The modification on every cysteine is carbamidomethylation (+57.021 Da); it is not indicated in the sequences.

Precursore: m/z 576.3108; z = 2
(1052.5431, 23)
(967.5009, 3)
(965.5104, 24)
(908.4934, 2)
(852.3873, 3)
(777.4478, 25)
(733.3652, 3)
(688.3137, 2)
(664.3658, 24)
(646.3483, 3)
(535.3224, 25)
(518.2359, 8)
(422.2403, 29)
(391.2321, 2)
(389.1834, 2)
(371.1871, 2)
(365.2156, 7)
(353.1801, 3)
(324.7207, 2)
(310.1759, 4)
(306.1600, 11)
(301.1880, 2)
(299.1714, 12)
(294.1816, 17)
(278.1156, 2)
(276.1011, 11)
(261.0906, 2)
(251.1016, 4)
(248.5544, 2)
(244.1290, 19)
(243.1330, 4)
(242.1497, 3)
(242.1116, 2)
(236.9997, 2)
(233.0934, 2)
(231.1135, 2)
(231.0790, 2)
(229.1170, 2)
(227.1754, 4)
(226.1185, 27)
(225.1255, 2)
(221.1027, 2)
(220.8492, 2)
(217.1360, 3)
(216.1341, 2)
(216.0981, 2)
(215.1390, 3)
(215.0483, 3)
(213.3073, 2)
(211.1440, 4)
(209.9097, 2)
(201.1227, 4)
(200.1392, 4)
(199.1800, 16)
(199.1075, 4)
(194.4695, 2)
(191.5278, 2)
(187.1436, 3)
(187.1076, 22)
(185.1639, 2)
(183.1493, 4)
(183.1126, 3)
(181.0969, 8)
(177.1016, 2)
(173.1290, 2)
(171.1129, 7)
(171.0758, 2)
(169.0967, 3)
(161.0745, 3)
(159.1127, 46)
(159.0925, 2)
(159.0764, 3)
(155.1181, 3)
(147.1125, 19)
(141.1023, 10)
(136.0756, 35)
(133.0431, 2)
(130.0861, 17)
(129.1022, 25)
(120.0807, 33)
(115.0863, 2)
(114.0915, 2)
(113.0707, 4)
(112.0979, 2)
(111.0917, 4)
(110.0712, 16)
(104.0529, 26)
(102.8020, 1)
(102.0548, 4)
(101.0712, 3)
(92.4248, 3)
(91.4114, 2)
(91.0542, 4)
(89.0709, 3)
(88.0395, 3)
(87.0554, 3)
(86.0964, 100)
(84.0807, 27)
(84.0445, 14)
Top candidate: VSGMLEIGAFK
Match probability: 99%
Modifications: none; Chemical formula: C52H86N12O15S; Theoretical neutral mass: 1150.6056 Da; Precursor error: +1.2 ppm; Matched intensity: 68%; Bonds covered: 10 of 10; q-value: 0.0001; Neutral mass: 1150.607 Da; Residues the ladder does not order: none
Marked peaks:
immonium E-H2O: 84.0445
immonium K-NH3: 84.0807
immonium L/I: 86.0964
immonium E: 102.0548
immonium M: 104.0529
immonium F: 120.0807
y1-H2O: 129.1022
y1-NH3: 130.0861
y1: 147.1125
a2: 159.1127
b2-H2O: 169.0967
int. IG: 171.1129
b2: 187.1076
int. LE-CO: 215.1390
a3: 216.1341
b3-H2O: 226.1185
int. IGA: 242.1497
int. LE: 243.1330
b3: 244.1290
int. SGM: 276.1011
y2: 294.1816
y3: 365.2156
int. SGML: 389.1834
y4: 422.2403
y5: 535.3224
y6: 664.3658
y7: 777.4478
y8: 908.4934
y9: 965.5104
y10: 1052.5431

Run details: Protein digestion was performed with trypsin.